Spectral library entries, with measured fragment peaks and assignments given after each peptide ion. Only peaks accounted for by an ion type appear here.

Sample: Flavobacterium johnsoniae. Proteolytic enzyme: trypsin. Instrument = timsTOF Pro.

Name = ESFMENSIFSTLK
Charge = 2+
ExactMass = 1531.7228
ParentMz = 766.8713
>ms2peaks
1) mz 217.079 abund 8 "b2"
2) mz 346.141 abund 29 "b3-H2O"
3) mz 364.153 abund 16 "b3"
4) mz 448.276 abund 21 "y4"
5) mz 477.179 abund 22 "b4-H2O"
6) mz 595.345 abund 73 "y5"
7) mz 606.225 abund 40 "b5-H2O"
8) mz 658.832 abund 26 "y11++"
9) mz 708.434 abund 37 "y6"
10) mz 795.461 abund 71 "y7"
11) mz 807.304 abund 35 "b7-H2O"
12) mz 909.505 abund 100 "y8"
13) mz 1038.547 abund 71 "y9"
14) mz 1085.467 abund 8 "b9"
15) mz 1169.591 abund 85 "y10"
16) mz 1532.724 abund 56 "parent"
$$$$
Probability: 99%

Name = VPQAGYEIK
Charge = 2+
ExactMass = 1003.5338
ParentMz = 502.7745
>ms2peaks
1) mz 260.193 abund 5 "y2"
2) mz 552.294 abund 8 "y4"
3) mz 609.324 abund 6 "y5"
4) mz 646.283 abund 23 "internal PQAGYE"
5) mz 680.359 abund 18 "y6"
6) mz 791.392 abund 7 "y7-NH3"
7) mz 905.475 abund 100 "y8"
$$$$
Probability: 99%

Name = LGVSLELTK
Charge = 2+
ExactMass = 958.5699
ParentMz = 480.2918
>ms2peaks
1) mz 230.149 abund 3 "y2-H2O"
2) mz 248.159 abund 4 "y2"
3) mz 330.168 abund 5 "internal SLE"
4) mz 361.243 abund 22 "y3"
5) mz 443.246 abund 6 "internal SLEL"
6) mz 490.284 abund 25 "y4"
7) mz 603.375 abund 21 "y5"
8) mz 690.401 abund 100 "y6"
9) mz 789.468 abund 46 "y7"
10) mz 829.470 abund 7 "y8-NH3"
11) mz 846.491 abund 74 "y8"
$$$$
Probability: 99%

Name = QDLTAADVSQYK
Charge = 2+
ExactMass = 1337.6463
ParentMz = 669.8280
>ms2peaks
1) mz 329.182 abund 10 "a3"
2) mz 339.163 abund 6 "b3-H2O"
3) mz 357.176 abund 5 "b3"
4) mz 397.187 abund 10 "y7-NH3++"
5) mz 401.202 abund 8 "internal DLTA"
6) mz 420.225 abund 9 "y3-H2O"
7) mz 440.213 abund 20 "b4-H2O"
8) mz 441.197 abund 36 "b4-NH3"
9) mz 512.235 abund 8 "b5-NH3"
10) mz 525.258 abund 10 "y4"
11) mz 582.297 abund 6 "b6-H2O"
12) mz 624.336 abund 6 "y5"
13) mz 739.368 abund 14 "y6"
14) mz 792.387 abund 7 "y7-H2O"
15) mz 810.402 abund 100 "y7"
16) mz 881.443 abund 37 "y8"
17) mz 964.478 abund 5 "y9-H2O"
18) mz 982.477 abund 36 "y9"
19) mz 1095.570 abund 4 "y10"
20) mz 1096.577 abund 5 "y10 13C"
$$$$
Probability: 99%